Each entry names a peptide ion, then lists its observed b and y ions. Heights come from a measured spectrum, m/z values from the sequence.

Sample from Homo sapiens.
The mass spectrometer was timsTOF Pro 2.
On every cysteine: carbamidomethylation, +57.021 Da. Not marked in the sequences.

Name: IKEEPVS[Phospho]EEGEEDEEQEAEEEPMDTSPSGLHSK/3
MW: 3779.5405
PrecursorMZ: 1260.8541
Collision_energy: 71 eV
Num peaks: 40
234.145 651 y2
242.186 909 b2
371.204 112 y3
371.229 438 b3
484.288 662 y4
500.271 920 b4
541.309 303 y5
580.274 707 y11^2
597.324 752 b5
628.341 550 y6
628.801 999 y12^2
693.322 640 y13^2
696.393 225 b6
725.394 629 y7
757.843 842 y14^2
776.309 326 b13^2
812.426 595 y8
822.365 763 y15^2
840.830 696 b14^2
857.883 842 y16^2
863.391 561 b7
905.351 337 b15^2
913.474 629 y9
992.434 460 b8
1028.501 382 y10
1121.476 292 b9
1133.942 449 b19^2
1159.541 449 y11
1178.498 404 b10
1256.594 696 y12
1385.637 247 y13
1436.583 258 b12
1459.586 281 y26^2
1485.068 528 b25^2
1514.679 281 y14
1551.610 303 b13
1592.619 483 y28^2
1641.145 539 y29^2
1643.722 404 y15
1714.759 101 y16

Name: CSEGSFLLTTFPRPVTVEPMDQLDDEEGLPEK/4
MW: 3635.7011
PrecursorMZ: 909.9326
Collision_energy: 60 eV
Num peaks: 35
248.070 163 b2
276.155 445 y2
373.208 999 y3
377.113 306 b3
434.134 287 b4
486.292 244 y4
516.230 213 y9^2
521.166 197 b5
543.314 93 y5
636.801 290 y11^2
668.234 201 b6
672.356 306 y6
748.864 352 b13^2
781.319 410 b7
801.399 182 y7
808.361 306 y14^2
846.924 236 b15^2
894.403 217 b8
897.448 368 b16^2
916.426 240 y8
995.450 225 b9
1011.504 182 b18^2
1031.453 112 y9
1125.550 213 b20^2
1144.537 159 y10
1197.578 260 y21^2
1243.566 166 b11
1272.595 318 y11
1303.635 132 b23^2
1340.619 151 b12
1387.622 89 y12
1496.720 93 b13
1518.663 159 y13
1593.773 135 b14
1615.716 85 y14

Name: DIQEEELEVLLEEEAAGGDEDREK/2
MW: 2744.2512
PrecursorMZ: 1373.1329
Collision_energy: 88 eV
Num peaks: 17
357.177 999 b3
432.257 896 y3
486.219 823 b4
547.283 911 y4
615.262 147 b5
676.326 838 y5
744.305 940 b6
848.374 823 y7
857.389 925 b7
905.396 632 y8
976.433 661 y9
986.431 162 b8
1176.513 309 y11
1198.584 720 b10
1434.598 309 y13
1547.682 132 y14
1660.766 353 y15

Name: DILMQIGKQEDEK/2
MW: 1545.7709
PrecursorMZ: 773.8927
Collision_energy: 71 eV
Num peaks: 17
229.118 592 b2
276.155 679 y2
342.202 766 b3
391.182 601 y3
473.243 514 b4
520.225 330 y4
601.301 630 b5
648.284 795 y5
714.385 446 b6
776.378 388 y6
833.400 854 y7
946.484 999 y8
1027.560 223 b9
1074.543 514 y9
1205.583 388 y10
1271.630 630 b11
1318.667 562 y11

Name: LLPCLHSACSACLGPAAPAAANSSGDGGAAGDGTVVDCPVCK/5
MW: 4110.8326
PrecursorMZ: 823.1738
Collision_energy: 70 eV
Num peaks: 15
307.143 386 y2
406.212 424 y3
484.259 688 b4
503.265 207 y4
663.295 556 y5
685.804 565 b12^2
778.322 547 y6
821.434 292 b7
854.902 396 b16^2
867.875 462 y18^2
877.391 999 y7
1134.528 415 y10
1210.571 594 b11
1306.577 217 y12
1370.601 217 b12

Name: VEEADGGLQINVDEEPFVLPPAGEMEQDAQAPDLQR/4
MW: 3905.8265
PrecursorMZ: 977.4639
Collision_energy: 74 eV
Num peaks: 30
229.118 316 b2
266.148 316 y4^2
303.178 399 y2
358.161 373 b3
416.262 999 y3
507.254 326 y9^2
531.289 280 y4
544.225 280 b5
571.283 300 y10^2
628.341 424 y5
658.268 321 b7
699.378 129 y6
701.325 264 y12^2
771.352 145 b8
827.437 191 y7
878.402 347 y16^2
898.474 274 y8
926.928 652 y17^2
983.470 171 y18^2
1012.495 176 b10
1013.501 129 y9
1126.537 233 b11
1141.560 52 y10
1225.606 186 b12
1340.633 176 b13
1401.643 47 y12
1587.707 202 y14
1598.718 202 b15
1755.797 47 y16
1852.849 109 y17

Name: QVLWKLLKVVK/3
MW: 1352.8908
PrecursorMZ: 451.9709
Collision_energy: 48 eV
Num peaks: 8
228.134 377 b2
246.181 576 y2
345.250 522 y3
473.345 999 y4
507.347 582 y8^2
527.298 450 b4
586.429 344 y5
699.513 245 y6

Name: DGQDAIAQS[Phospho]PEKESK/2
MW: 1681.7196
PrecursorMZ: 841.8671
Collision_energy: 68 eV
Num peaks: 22
173.056 195 b2
234.145 366 y2
301.114 472 b3
363.187 248 y3
416.141 611 b4
487.178 999 b5
491.282 320 y4
600.262 273 b6
620.325 149 y5
671.299 282 b7
717.378 912 y6
799.358 136 b8
884.376 465 y7
1012.435 180 y8
1083.472 369 y9
1192.452 124 b11
1196.556 155 y10
1267.593 143 y11
1320.547 31 b12
1382.620 28 y12
1449.589 105 b13
1536.621 65 b14

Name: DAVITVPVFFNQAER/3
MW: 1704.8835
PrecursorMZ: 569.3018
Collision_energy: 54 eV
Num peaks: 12
187.071 801 b2
286.140 877 b3
304.162 490 y2
375.199 999 y3
399.224 650 b4
500.271 744 b5
503.257 923 y4
617.300 641 y5
764.369 565 y6
911.437 980 y7
1010.505 603 y8
1107.558 961 y9

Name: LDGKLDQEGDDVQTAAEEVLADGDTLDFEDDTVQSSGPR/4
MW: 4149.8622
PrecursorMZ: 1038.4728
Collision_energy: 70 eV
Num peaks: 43
175.119 401 y1
329.193 356 y3
414.235 337 b4
416.220 299 y8^2
416.225 299 y4
450.227 267 b8^2
503.257 687 y5
527.319 999 b5
531.247 369 y10^2
593.765 363 b11^2
631.316 452 y6
642.346 426 b6
707.328 57 b13^2
730.384 516 y7
757.852 337 b14^2
770.404 140 b7
783.358 770 y14^2
793.371 223 b15^2
831.432 363 y8
891.395 280 y16^2
893.411 305 b17^2
899.447 146 b8
946.459 356 y9
956.468 274 b9
957.932 248 b18^2
1007.466 242 b19^2
1061.486 458 y10
1064.008 395 b20^2
1069.480 242 y20^2
1099.527 210 b21^2
1157.040 350 b22^2
1185.551 344 b23^2
1186.522 153 b11
1190.528 178 y11
1337.597 305 y12
1407.644 255 b27^2
1413.649 382 b13
1452.624 337 y13
1565.708 401 y14
1585.734 305 b15
1711.250 350 b32^2
1785.814 153 b17
1953.831 134 y18

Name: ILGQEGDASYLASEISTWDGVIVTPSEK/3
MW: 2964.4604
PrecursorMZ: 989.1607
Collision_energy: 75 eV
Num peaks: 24
227.175 236 b2
276.155 877 y2
284.197 170 b3
363.187 349 y3
460.240 999 y4
541.298 500 b5
561.288 631 y5
660.356 273 y6
666.346 179 y12^2
713.346 226 b7
773.440 226 y7
784.384 763 b8
871.416 189 b9
872.509 631 y8
929.530 245 y9
1034.479 189 b10
1044.557 236 y10
1147.563 358 b11
1230.636 641 y11
1331.684 481 y12
1418.716 396 y13
1434.675 434 b14
1547.759 330 b15
1747.875 471 y16